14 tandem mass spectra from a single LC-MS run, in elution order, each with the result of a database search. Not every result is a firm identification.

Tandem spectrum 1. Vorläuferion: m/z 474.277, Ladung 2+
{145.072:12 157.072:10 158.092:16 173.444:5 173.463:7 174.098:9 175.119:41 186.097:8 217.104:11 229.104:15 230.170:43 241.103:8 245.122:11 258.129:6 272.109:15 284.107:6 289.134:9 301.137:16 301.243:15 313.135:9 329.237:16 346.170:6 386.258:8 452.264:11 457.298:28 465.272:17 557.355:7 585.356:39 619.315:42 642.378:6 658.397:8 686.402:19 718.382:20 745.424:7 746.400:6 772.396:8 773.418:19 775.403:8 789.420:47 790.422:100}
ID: [+229.1629]-VGAQTSR (prob. 0.99)
Monoisotopic mass: 946.5399 Da
Identified fragments: y1-17 158.09 | y1 175.12 | whole tag 230.17 | y2-17 245.12 | a1 301.24 | b1 329.24 | y3-17 346.17 | b2 386.26 | b3 457.30 | precursor-18^2+ 465.27 | b4 585.36 | y6 619.32 | b5 686.40

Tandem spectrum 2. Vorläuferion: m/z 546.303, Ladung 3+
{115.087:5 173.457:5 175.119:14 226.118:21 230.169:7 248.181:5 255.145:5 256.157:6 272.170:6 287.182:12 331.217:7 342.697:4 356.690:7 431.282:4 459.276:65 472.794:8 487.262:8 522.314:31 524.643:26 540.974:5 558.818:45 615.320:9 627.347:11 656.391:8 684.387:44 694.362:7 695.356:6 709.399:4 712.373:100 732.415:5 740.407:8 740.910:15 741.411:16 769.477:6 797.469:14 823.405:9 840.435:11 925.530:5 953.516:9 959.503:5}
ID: [+229.1629]-TQPQLQPQSQPR (prob. 0.99)
Monoisotopic mass: 1635.8896 Da
Identified fragments: y1 175.12 | internal QP 226.12 | whole tag 230.17 | y2-17 255.15 | y2 272.17 | b1 331.22 | y6^2+ 356.69 | a2 431.28 | b2 459.28 | y4 487.26 | y5 615.32 | a4 656.39 | b4 684.39 | y6-18 694.36 | y6 712.37 | a5 769.48 | b5 797.47 | y7-17 823.41 | y7 840.44 | b6 925.53 | y8 953.52

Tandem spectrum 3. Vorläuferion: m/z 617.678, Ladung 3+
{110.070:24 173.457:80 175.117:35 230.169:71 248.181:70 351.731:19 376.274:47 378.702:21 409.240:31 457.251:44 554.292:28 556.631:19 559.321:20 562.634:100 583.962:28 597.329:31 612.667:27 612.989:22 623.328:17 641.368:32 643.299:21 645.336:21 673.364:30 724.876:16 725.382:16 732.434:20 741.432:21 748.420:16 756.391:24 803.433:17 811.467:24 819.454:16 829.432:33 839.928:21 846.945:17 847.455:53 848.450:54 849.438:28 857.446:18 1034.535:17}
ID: [+229.1629]-K[+229.1629]DDNTAGEWK[+229.1629] (prob. 0.90)
Monoisotopic mass: 1850.0143 Da
Identified fragments: whole tag 230.17 | b2^2+ 351.73 | y1 376.27 | b3^2+ 409.24 | b8^2+ 645.34 | y4 748.42 | y5 819.45 | y7 1034.54

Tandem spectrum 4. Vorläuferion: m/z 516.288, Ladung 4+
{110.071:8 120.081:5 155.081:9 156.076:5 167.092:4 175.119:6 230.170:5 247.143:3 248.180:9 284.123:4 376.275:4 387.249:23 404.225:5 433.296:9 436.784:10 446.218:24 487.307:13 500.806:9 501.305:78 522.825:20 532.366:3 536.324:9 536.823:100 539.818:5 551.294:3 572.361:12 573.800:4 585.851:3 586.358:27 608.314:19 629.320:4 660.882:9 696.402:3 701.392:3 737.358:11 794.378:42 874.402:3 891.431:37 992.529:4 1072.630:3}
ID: [+229.1629]-AK[+229.1629]DVEAVPGEGFQTR (prob. 0.99)
Monoisotopic mass: 2061.1260 Da
Identified fragments: Imm-F 120.08 | internal PG 155.08 | y1 175.12 | whole tag 230.17 | internal PGE 284.12 | b3^2+ 387.25 | y3 404.23 | b4^2+ 436.78 | y8^2+ 446.22 | b5^2+ 501.31 | b6^2+ 536.82 | y4 551.29 | internal K[+229.1629]DV 572.36 | b7^2+ 586.36 | y5 608.31 | y6 737.36 | y7 794.38 | y8-17 874.40 | y8 891.43 | b6 1072.63

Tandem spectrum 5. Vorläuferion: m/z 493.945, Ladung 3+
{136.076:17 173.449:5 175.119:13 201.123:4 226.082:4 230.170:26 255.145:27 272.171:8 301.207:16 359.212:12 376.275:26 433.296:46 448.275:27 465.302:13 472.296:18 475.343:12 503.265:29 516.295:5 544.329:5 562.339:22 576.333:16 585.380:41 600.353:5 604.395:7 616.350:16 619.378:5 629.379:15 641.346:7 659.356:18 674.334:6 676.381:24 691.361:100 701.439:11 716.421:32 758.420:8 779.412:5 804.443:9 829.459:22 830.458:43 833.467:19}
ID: [+229.1629]-AFQDLNEGK[+229.1629] (prob. 0.99)
Monoisotopic mass: 1478.8135 Da
Identified fragments: whole tag 230.17 | b1 301.21 | y1 376.28 | y2 433.30 | b2 448.28 | y3-18 544.33 | y3 562.34 | b3 576.33 | y4-17 659.36 | b4-17 674.33 | y4 676.38 | b4 691.36 | b5 804.44

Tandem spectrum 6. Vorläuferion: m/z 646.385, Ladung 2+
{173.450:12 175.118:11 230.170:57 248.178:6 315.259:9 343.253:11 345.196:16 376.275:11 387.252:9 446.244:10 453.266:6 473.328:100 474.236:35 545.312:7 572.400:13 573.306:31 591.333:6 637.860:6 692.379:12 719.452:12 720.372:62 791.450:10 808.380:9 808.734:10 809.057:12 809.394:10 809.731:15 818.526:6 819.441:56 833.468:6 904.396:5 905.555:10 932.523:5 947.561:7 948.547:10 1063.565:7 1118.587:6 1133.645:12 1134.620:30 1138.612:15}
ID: [+229.1629]-DEVFVPK[+229.1629] (prob. 0.99)
Monoisotopic mass: 1290.7589 Da
Identified fragments: whole tag 230.17 | b1 345.20 | y1 376.28 | a2 446.24 | y2 473.33 | b2 474.24 | a3 545.31 | y3 572.40 | b3 573.31 | precursor-17^2+ 637.86 | a4 692.38 | y4 719.45 | b4 720.37 | a5 791.45 | y5 818.53 | b5 819.44 | y6 947.56

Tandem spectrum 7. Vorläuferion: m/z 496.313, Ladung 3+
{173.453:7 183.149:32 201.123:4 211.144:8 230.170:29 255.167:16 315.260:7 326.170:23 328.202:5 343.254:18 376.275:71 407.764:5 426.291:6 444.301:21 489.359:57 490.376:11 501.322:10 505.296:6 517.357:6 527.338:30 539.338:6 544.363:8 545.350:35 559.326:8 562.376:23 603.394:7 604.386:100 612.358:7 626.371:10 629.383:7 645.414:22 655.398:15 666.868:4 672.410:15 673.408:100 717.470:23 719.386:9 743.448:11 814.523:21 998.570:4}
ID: [+229.1629]-ITTQPLDIK[+229.1629] (prob. 0.99)
Monoisotopic mass: 1485.9172 Da
Identified fragments: internal PL-28 183.15 | internal PL 211.14 | whole tag 230.17 | a1 315.26 | internal PLD 326.17 | b1 343.25 | y1 376.28 | y5^2+ 407.76 | b2-18 426.29 | b2 444.30 | y2 489.36 | a3 517.36 | b3-18 527.34 | b3 545.35 | y3 604.39 | a4 645.41 | b4-18 655.40 | b4 673.41 | y4 717.47 | y5 814.52 | b7 998.57

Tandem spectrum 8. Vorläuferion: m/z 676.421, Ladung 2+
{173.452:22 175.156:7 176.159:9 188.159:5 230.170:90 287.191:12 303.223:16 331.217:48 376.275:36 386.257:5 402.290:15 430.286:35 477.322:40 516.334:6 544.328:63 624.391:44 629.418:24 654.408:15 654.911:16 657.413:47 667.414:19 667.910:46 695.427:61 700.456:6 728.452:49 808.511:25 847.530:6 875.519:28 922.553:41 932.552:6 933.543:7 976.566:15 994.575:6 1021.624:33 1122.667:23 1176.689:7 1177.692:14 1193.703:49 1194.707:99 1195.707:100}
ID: [+229.1629]-TVNLAFTK[+229.1629] (prob. 0.99)
Monoisotopic mass: 1350.8277 Da
Identified fragments: whole tag 230.17 | a1 303.22 | b1 331.22 | y1 376.28 | a2 402.29 | b2 430.29 | y2 477.32 | a3 516.33 | b3 544.33 | y3 624.39 | a4 629.42 | b4 657.41 | precursor-18^2+ 667.41 | precursor-17^2+ 667.91 | y4 695.43 | a5 700.46 | b5 728.45 | y5 808.51 | b6 875.52 | y6 922.55 | b7 976.57 | y7 1021.62

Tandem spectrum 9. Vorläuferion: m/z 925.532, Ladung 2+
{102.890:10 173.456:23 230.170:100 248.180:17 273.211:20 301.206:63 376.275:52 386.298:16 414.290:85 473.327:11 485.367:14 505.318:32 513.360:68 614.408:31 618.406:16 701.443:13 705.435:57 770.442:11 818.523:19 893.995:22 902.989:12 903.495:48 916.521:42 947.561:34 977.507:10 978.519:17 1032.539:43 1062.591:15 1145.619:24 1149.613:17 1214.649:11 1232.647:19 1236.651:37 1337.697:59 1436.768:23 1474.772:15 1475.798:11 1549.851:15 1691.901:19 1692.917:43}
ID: [+229.1629]-ALVTSSDEISLEK[+229.1629] (prob. 0.99)
Monoisotopic mass: 1849.0450 Da
Identified fragments: whole tag 230.17 | a1 273.21 | b1 301.21 | y1 376.28 | a2 386.30 | b2 414.29 | a3 485.37 | y2 505.32 | b3 513.36 | b4 614.41 | y3 618.41 | b5 701.44 | y4 705.44 | y5 818.52 | b7 903.50 | precursor-18^2+ 916.52 | y6 947.56 | b8 1032.54 | y7 1062.59 | b9 1145.62 | y8 1149.61 | b10-18 1214.65 | b10 1232.65 | y9 1236.65 | y10 1337.70 | y11 1436.77 | b12 1474.77 | y12 1549.85

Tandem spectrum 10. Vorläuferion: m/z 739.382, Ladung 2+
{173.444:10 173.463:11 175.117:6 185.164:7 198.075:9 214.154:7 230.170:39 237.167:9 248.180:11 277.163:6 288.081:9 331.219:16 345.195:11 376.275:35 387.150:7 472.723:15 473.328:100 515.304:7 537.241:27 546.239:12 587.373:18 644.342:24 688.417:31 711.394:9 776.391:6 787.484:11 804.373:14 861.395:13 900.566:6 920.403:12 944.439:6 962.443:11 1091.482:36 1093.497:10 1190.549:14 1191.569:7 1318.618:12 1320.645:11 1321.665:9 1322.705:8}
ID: [+229.1629]-DVFHGFLEER (prob. 0.50); or [+229.1629]-GSFRGEGGGPGGGR isolated at M+1 (prob. 0.15)
Identified fragments (best match): y1 175.12 | whole tag 230.17 | b1 345.20

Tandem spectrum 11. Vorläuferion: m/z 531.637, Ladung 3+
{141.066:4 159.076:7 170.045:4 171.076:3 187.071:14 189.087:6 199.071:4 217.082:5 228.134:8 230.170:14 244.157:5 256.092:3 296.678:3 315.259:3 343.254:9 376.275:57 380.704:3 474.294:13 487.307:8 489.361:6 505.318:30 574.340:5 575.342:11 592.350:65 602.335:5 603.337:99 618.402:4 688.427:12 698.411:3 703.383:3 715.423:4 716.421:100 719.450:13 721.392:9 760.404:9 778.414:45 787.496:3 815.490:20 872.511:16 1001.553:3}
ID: [+229.1629]-LMELVGESEK[+229.1629] (prob. 0.99)
Monoisotopic mass: 1591.8897 Da
Identified fragments: internal GE-28 159.08 | internal GE 187.07 | internal ES-28 189.09 | internal ES-18 199.07 | internal ES 217.08 | whole tag 230.17 | y2-18^2+ 244.16 | y3^2+ 296.68 | a1 315.26 | b1 343.25 | y1 376.28 | y5-18^2+ 380.70 | b2 474.29 | y2-18 487.31 | y2 505.32 | y3-18 574.34 | a3 575.34 | y3 592.35 | b3 603.34 | a4 688.43 | b4-18 698.41 | y4-18 703.38 | b4 716.42 | y4 721.39 | y5-18 760.40 | y5 778.41 | a5 787.50 | b5 815.49 | b6 872.51 | b7 1001.55

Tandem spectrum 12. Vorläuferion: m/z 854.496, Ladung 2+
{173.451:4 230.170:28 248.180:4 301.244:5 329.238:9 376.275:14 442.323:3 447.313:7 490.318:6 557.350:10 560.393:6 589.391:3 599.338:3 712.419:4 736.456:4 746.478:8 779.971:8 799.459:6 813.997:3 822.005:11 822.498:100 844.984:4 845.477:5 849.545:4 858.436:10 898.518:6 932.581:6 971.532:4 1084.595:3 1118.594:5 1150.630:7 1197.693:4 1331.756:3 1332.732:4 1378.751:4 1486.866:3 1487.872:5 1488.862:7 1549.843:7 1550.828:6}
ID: [+229.1629]-M[+15.9949]QGTLSVWLAK[+229.1629] (prob. 0.90)
Monoisotopic mass: 1706.9795 Da
Identified fragments: whole tag 230.17 | y1 376.28 | y2 447.31 | y3 560.39 | b4-64 599.34 | b5-64 712.42 | y4 746.48 | precursor-64^2+ 822.50 | precursor-18^2+ 845.48 | b7-64 898.52 | y6 932.58 | b8-64 1084.60 | b9-64 1197.69 | b10 1332.73
Looks chimeric with: [+229.1629]-VIDGEDLFVNK[+229.1629] (2+), giving b2 442.32 | y2 490.32 | b3 557.35 | y3 589.39 | y4 736.46 | y5 849.55 | b6 858.44 | b7 971.53 | b8 1118.59 | y8 1150.63 | y10 1378.75

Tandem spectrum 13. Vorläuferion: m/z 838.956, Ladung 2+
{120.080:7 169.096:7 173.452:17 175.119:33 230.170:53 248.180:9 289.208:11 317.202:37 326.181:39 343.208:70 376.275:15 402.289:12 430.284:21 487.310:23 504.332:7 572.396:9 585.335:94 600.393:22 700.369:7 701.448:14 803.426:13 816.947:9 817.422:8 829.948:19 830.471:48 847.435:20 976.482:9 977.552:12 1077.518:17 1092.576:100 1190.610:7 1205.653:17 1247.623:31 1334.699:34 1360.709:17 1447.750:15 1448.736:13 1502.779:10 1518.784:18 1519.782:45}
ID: [+229.1629]-SLGLTEFDIEPAR (prob. 0.99)
Monoisotopic mass: 1675.8984 Da
Identified fragments: Imm-F 120.08 | internal PA 169.10 | y1 175.12 | whole tag 230.17 | a1 289.21 | b1 317.20 | y3-17 326.18 | y3 343.21 | a2 402.29 | b2 430.28 | b3 487.31 | a4 572.40 | y5 585.34 | b4 600.39 | y6 700.37 | b5 701.45 | precursor-18^2+ 829.95 | b6 830.47 | y7 847.44 | y8 976.48 | b7 977.55 | y9 1077.52 | b8 1092.58 | y10 1190.61 | b9 1205.65 | y11 1247.62 | b10 1334.70 | y12 1360.71 | b12 1502.78

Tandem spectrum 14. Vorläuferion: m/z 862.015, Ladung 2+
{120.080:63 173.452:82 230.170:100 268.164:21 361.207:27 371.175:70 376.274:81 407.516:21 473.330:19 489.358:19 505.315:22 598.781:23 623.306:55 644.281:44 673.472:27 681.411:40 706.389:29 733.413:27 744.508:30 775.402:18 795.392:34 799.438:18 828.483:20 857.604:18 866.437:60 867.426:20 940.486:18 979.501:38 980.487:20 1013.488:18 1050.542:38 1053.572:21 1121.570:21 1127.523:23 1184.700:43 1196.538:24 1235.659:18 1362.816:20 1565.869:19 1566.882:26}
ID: [+229.1629]-MFDTAALAALLK[+229.1629] (prob. 0.99)
Monoisotopic mass: 1722.0156 Da
Identified fragments: Imm-F 120.08 | whole tag 230.17 | b1 361.21 | y1 376.27 | y2 489.36 | b3 623.31 | y4 673.47 | y5 744.51 | b5 795.39 | y6 857.60 | b6 866.44 | b7 979.50 | b8 1050.54 | b9 1121.57 | y11 1362.82

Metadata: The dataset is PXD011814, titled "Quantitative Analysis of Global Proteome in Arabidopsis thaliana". The sample was taken from Arabidopsis thaliana. The sample: material: seedling. For digestion, trypsin was used. Instrument: Q Exactive; fragmentation: HCD.